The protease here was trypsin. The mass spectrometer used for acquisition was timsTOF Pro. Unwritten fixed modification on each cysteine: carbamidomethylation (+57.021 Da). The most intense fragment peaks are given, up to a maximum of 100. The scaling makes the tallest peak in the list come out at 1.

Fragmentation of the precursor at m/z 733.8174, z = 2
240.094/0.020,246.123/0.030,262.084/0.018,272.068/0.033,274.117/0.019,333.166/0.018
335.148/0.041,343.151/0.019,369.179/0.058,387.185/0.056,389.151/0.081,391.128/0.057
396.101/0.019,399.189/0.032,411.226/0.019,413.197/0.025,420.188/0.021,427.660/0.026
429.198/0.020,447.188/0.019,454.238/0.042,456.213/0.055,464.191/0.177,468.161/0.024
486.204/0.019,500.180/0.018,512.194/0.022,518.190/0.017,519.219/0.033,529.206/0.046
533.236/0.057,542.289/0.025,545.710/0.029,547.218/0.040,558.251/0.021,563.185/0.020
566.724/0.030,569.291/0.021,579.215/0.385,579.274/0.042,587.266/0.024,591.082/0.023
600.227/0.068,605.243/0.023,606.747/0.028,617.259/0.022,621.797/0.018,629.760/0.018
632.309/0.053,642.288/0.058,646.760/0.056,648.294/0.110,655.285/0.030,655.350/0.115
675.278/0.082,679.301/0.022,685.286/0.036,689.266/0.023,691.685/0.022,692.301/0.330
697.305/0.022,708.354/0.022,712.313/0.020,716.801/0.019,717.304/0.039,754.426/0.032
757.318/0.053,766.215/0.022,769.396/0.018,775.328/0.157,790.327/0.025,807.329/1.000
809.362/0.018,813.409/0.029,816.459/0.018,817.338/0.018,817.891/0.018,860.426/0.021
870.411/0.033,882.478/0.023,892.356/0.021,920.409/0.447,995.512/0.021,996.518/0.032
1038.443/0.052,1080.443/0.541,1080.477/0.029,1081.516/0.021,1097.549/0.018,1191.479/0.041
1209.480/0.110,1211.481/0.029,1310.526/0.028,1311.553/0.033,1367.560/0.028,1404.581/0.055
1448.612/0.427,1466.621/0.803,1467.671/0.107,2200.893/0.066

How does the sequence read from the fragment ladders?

The precursor at m/z 733.8174, charge 2+, has a neutral mass of 1465.620 Da.

We read the y series from the C-terminus, starting from water plus a proton (19.018):
y2 335.148: +316.130 = possibly C(+57.02) + R (order not shown)
y3 464.191: +129.043 = E
y4 579.215: +115.024 = D
y5 692.301: +113.086 = L/I
y6 807.329: +115.028 = D
y7 920.409: +113.080 = L/I
y8 1080.443: +160.034 = C(+57.02)
y9 1209.480: +129.037 = E
y10 1310.526: +101.046 = T
y11 1367.560: +57.034 = G
Last y -> MH+ (whole peptide): 99.07 = V

b ions, from the N-terminus, starting at a proton (1.007):
b(n) 387.185: +386.178 = residues not identified by this step
b(n) 547.218: +160.033 = C(+57.02)
b(n) 775.328: +228.110 = possibly D + L/I, or E + V, or M + P (order not shown)

Partial sequence: VGTECLDLDE(316.130 Da). Leu and Ile weigh the same, so both are written L.

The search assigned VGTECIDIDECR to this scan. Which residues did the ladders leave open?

Gap 316.130 -> C(+57.02)R (316.132)
Calculated mass 1465.618 Da; observed 1465.620 Da.

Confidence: near certain, 99%
Peaks accounted for: 335.148 y2; 369.179 b4-H2O; 387.185 b4; 389.151 internal CID; 391.128 internal TEC; 464.191 y3; 518.190 internal ECID; 519.219 a5; 529.206 b5-H2O; 547.218 b5; 579.215 y4; 605.243 y9^2+; 642.288 b6-H2O; 646.760 y10-H2O^2+; 675.278 y5-NH3; 692.301 y5; 757.318 b7-H2O; 775.328 b7; 807.329 y6; 870.411 b8-H2O; 920.409 y7; 1080.443 y8; 1191.479 y9-H2O; 1209.480 y9; 1310.526 y10; 1367.560 y11; 1466.621 precursor